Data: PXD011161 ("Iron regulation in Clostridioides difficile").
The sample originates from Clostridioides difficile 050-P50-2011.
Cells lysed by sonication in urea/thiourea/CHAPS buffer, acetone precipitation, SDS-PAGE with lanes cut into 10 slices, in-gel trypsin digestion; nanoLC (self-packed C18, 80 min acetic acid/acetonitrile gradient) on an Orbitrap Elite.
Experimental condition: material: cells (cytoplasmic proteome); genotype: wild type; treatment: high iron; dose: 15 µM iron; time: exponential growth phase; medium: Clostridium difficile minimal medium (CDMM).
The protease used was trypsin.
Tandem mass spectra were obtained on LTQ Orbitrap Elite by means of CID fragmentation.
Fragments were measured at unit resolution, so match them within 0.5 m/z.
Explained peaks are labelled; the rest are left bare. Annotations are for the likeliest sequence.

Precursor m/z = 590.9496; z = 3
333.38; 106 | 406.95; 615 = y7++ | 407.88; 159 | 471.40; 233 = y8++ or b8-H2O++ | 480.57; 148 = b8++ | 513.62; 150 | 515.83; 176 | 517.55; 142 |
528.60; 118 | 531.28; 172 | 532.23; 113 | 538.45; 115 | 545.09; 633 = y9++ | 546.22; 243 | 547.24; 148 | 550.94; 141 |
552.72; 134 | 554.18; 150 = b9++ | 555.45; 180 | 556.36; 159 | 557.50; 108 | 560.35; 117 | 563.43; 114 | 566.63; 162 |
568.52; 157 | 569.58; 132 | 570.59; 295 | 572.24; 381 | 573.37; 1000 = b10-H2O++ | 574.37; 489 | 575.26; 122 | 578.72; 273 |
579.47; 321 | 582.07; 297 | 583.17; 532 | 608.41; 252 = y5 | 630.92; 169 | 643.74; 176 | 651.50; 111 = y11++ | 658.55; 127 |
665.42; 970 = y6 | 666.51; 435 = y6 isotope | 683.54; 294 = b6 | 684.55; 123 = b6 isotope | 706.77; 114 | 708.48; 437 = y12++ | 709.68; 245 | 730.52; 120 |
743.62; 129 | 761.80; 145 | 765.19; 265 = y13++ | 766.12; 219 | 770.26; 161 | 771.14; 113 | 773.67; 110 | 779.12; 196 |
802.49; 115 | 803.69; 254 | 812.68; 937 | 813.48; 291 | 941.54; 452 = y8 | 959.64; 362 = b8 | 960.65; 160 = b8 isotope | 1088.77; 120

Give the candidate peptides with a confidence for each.
EIINNVFEFGDM[Oxidation]QAK
Estimated confidence: high, 99%
Alternatives: none found

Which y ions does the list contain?
y5, y6, y7, y8, y9, y11, y12 and y13.

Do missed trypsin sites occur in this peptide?
None present.

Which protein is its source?
Membrane protein (SAMEA1710456_00636, A0AAX3GWJ7), residues 193 to 207; number of other genes with the same peptide: 2.

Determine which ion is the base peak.
The peak at m/z 573.37 is b10-H2O++: the first 10 residues (EIINNVFEFG), charge 2+ after loss of water.